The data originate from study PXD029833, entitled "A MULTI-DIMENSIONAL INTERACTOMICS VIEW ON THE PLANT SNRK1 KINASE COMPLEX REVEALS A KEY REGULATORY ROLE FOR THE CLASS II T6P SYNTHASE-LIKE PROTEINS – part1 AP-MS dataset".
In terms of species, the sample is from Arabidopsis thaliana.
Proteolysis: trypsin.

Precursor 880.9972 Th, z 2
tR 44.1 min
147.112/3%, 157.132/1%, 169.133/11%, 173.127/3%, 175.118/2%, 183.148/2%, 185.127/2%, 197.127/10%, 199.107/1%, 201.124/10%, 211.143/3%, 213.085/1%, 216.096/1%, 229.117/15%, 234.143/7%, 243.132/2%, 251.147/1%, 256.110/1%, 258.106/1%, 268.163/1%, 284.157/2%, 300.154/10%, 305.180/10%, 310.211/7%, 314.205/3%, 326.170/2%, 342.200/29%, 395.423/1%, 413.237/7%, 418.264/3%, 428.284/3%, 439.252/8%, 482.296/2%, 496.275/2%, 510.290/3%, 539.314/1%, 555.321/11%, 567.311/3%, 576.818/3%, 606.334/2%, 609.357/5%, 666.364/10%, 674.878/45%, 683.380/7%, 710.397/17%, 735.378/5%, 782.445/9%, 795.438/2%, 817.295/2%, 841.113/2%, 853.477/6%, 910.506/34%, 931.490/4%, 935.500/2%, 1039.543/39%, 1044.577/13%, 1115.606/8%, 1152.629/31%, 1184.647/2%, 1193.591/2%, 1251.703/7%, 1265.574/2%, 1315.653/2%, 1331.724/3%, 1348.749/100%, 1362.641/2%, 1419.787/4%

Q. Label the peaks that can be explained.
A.
ion	m/z
y1 +K	147.112
y2 +S	234.143
y3 +A	305.180
y4 +I	418.264
y5 +H	555.321
y6 +Q	683.380
y7 +V	782.445
y8 +A	853.477
y9 +G	910.506
y10 +E	1039.543
y11 +L	1152.629
y11^2	576.818
y12 +V	1251.703
y13 +P	1348.749
y13^2	674.878
y14 +A	1419.787
y14^2	710.397
b2 +ID	229.117
b3 +I	342.200
b4 +A	413.237
b5 +P	510.290
b6 +V	609.357
y13-17	1331.724
a2	201.124
a3	314.205
a5	482.296
internal-IA-28	157.132
internal-PV-28	169.133
internal-IA	185.127
internal-PV	197.127
internal-LE	243.132
internal-HI	251.147
internal-EGA	258.106
internal-APV	268.163
internal-DIA	300.154
internal-PVL	310.211
internal-PVLE	439.252
internal-PVLEG	496.275
internal-PVLEGA	567.311

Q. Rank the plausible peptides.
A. IDIAPVLEGAVQHIASK (99%)

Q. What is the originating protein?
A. Actin-related protein 7 (ARP7, Q8L4Y5), residues 148 to 164 (other genes whose proteins hold it: 1).